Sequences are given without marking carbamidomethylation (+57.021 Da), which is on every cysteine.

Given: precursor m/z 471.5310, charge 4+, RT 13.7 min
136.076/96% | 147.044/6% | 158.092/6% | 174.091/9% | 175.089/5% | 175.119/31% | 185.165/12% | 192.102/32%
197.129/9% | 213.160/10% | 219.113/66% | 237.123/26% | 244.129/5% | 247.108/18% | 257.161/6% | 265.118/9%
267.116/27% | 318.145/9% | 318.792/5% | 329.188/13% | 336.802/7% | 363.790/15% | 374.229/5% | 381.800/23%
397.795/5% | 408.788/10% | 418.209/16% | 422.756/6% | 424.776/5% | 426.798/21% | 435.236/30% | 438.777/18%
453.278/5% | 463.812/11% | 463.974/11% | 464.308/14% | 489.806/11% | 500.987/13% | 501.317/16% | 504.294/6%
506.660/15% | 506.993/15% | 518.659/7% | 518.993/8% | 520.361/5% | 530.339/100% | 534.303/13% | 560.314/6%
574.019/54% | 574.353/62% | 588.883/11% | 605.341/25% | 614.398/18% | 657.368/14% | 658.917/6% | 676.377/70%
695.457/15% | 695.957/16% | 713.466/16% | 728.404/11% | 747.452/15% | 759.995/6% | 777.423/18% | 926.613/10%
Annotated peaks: 175.12 (y1) | 501.32 (y4) | 614.40 (y5) | 713.47 (y6) | 926.61 (y8) | 463.81 (y8^2) | 588.88 (y10^2) | 695.46 (y12^2) | 463.97 (y12^3) | 506.66 (y13^3) | 530.34 (y14^3) | 574.02 (y15^3) | 158.09 (y1-17) | 257.16 (y2-17) | 267.12 (a2) | 136.08 (imm(Y)) | 464.31 (y12^3 M+1) | 506.99 (y13^3 M+1) | 574.35 (y15^3 M+1) | 695.96 (y12^2 M+1)
Assignment: YMAQGK(+28.03)HIGK(+28.03)VLVQVR (prob. 85%); alternatively something else (prob. 15%)
Modifications: dimethylation on K6 and dimethylation on K10
Elemental formula: C86H147N25O20S
Monoisotopic mass: 1882.0975 Da
Error: -1.4 ppm
Explained intensity: 46%
Cleavages seen: 10 of 15
Protein match: Fatty acid synthase (Fasn, P19096)
Location: 1835-1850
Stretches of unproven order: G5-K6, H7-I8, G9-K10, V13-V15

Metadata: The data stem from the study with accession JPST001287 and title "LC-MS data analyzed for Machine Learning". The sample was obtained from Mus musculus. Experimental condition: strain: C57BL/6; material: liver; health: healthy adult male; extract: tryptic and Lys-C peptides; mix: light and heavy dimethyl-labelled liver digest 1:1. The sample was digested using trypsin. What were the spectra measured on? Q Exactive.